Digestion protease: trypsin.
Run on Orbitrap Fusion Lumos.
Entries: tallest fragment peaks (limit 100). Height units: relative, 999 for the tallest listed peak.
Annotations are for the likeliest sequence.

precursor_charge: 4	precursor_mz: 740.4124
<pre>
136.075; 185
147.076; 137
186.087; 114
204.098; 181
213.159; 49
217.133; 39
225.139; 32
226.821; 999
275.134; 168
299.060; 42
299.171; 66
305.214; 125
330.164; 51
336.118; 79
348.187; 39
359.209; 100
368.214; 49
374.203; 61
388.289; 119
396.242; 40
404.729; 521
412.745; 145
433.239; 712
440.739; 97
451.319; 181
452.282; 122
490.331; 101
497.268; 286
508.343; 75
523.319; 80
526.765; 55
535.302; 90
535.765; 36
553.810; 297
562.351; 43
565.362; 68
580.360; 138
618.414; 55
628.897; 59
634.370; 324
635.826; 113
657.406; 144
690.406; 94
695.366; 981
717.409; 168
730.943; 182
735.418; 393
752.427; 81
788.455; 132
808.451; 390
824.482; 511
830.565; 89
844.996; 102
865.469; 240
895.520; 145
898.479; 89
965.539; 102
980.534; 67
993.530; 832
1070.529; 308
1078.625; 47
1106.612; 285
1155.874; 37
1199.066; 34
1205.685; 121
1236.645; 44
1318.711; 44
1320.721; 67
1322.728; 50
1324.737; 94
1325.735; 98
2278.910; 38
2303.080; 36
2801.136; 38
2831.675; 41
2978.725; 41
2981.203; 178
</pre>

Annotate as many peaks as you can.
m/z 136.08: imm Y
m/z 305.21: tag ion
m/z 330.16: int EVT
m/z 336.12: int YGD
m/z 412.75: y4++
m/z 451.32: y1
m/z 535.30: b2
m/z 562.35: y2-H2O
m/z 580.36: y2
m/z 628.90: y5++
m/z 634.37: b3
m/z 657.41: y6++
m/z 717.41: b4-H2O
m/z 730.94: y7++
m/z 735.42: b4
m/z 752.43: int DFGK[TMTpro]
m/z 788.46: y8++
m/z 824.48: y4
m/z 845.00: y9++
m/z 895.52: y10++
m/z 898.48: b5
m/z 1070.53: b7

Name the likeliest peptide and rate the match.
[TMTpro]-TEVTYGDVTLDFGK[TMTpro]PFEK[TMTpro] - high, 99%

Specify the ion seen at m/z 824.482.
The peak at m/z 824.482 comes from y4, that is, the last 4 residues (PFEK), charge 1+.

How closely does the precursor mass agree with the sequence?
Referenced to the computed m/z of 740.4125, the error is -0.1 ppm.

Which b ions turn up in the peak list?
b2, b3, b4, b5 and b7.

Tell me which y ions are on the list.
y1, y2, y4, y5, y6, y7, y8, y9 and y10.